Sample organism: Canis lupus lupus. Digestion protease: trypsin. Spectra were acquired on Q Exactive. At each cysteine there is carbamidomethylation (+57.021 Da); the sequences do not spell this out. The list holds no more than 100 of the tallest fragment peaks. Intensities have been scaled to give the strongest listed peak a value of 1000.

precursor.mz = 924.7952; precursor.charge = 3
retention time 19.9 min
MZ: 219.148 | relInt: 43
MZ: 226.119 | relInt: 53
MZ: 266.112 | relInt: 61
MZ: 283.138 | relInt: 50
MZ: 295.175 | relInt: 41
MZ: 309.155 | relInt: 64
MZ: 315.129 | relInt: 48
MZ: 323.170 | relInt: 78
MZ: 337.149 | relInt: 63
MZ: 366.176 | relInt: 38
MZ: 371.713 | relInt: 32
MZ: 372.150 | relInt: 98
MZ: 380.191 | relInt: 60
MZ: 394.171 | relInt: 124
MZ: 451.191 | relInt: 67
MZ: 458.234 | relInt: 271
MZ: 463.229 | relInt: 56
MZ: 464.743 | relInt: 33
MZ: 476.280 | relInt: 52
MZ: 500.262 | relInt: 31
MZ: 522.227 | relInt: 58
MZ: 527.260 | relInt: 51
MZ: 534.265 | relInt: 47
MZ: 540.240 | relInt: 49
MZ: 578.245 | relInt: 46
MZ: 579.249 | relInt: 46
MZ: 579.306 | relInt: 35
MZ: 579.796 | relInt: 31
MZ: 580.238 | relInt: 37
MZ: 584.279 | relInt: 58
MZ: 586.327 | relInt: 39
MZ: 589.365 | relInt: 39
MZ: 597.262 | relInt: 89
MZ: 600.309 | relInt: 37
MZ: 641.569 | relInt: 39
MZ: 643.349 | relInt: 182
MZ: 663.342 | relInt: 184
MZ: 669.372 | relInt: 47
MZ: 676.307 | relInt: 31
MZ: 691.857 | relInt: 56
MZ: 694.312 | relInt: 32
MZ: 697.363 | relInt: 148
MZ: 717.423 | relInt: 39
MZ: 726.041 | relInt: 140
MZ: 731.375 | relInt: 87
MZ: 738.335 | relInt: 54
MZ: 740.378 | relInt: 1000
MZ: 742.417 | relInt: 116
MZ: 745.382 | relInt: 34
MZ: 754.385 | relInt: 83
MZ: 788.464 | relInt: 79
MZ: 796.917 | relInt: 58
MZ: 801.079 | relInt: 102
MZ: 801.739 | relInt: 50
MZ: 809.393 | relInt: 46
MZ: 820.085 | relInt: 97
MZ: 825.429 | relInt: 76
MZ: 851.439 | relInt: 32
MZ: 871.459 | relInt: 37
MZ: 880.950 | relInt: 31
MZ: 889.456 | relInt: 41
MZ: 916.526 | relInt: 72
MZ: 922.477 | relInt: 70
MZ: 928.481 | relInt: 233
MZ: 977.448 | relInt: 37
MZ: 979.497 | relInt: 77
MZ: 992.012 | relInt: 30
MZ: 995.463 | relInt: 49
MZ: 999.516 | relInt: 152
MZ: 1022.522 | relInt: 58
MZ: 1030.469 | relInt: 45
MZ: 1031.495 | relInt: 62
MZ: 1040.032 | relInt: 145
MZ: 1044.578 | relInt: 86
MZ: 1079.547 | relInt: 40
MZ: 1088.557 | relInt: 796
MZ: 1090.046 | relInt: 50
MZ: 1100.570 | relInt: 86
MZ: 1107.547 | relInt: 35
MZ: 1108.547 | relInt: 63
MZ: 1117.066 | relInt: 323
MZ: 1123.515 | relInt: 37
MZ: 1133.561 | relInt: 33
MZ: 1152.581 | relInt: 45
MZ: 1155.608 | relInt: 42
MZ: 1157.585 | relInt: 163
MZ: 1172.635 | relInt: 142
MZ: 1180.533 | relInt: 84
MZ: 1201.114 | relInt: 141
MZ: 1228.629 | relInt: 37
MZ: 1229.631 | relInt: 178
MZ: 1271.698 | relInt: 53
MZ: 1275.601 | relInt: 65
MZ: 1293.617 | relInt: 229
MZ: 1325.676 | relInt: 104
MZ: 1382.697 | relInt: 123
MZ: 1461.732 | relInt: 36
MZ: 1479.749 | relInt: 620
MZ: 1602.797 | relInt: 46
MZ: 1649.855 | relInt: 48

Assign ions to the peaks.
458.234 is y4; 586.327 is y5 +K; 643.349 is y6 +G; 742.417 is y7 +V; 371.713 is y7^2+; 871.459 is y8 +E; 928.481 is y9 +G; 464.743 is y9^2+; 999.516 is y10 +A; 500.262 is y10^2+; 1100.570 is y11 +T; 1157.585 is y12 +G; 1228.629 is y13 +A; 1325.676 is y14 +P; 663.342 is y14^2+; 1382.697 is y15 +G; 691.857 is y15^2+; 1479.749 is y16 +P; 740.378 is y16^2+; 796.917 is y17^2+ +L; 1649.855 is y18 +G; 825.429 is y18^2+; 889.456 is y19^2+ +Q; 1040.032 is y22^2+ +PGF; 1088.557 is y23^2+ +P; 1117.066 is y24^2+ +G; 1152.581 is y25^2+ +A; 1201.114 is y26^2+ +P; 1229.631 is y27^2+ +G; 820.085 is y27^3+; 315.129 is b3 +GEQ; 372.150 is b4 +G; 540.240 is b6 +PA; 597.262 is b7 +G; 694.312 is b8 +P; 995.463 is b11 +PGF; 1123.515 is b12 +Q; 1180.533 is b13 +G; 1293.617 is b14 +L; 1461.732 is y16-H2O; 731.375 is y16-H2O^2+; 880.950 is y19-NH3^2+; 1079.547 is y23-H2O^2+; 1108.547 is y24-NH3^2+; 451.191 is b5-H2O; 522.227 is b6-H2O; 579.249 is b7-H2O; 580.238 is b7-NH3; 676.307 is b8-H2O; 977.448 is b11-H2O; 1275.601 is b14-H2O; 226.119 is internal GPA; 283.138 is internal QGP; 309.155 is internal GPPG; 323.170 is internal PAGP; 380.191 is internal PGPAG; 527.260 is internal PPGFQ; 584.279 is internal PPGFQG; 600.309 is internal PGFQGL

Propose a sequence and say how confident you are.
GEQGPAGPPGFQGLPGPAGTAGEVGKPGER
Match confidence: 0.99